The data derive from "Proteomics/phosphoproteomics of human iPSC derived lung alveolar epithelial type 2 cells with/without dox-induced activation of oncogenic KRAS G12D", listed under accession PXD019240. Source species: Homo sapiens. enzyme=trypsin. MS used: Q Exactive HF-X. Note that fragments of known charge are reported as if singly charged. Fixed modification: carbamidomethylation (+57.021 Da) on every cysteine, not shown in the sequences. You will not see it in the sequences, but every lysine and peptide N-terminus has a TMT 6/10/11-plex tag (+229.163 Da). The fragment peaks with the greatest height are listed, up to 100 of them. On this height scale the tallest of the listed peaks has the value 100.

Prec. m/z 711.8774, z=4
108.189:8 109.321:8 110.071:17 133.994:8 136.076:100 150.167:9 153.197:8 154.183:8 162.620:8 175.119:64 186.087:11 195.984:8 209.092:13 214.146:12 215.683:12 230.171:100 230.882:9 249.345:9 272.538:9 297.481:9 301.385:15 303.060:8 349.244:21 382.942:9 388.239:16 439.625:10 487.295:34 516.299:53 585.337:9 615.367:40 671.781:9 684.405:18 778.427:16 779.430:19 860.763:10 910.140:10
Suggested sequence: TGQVYYNTDDEREGGSVLVKR - fairly confident
Modifications: only the fixed ones
Monoisotopic mass: 2843.4819 Da
Error: -0.5 ppm
Taxon: Homo sapiens
Neutral mass: 2843.480 Da
Fragment matches: y1 (175.119); b2 (388.239); b3 (516.299); b4 (615.367); b5 (778.427); Imm-Y (136.076); whole tag (230.171)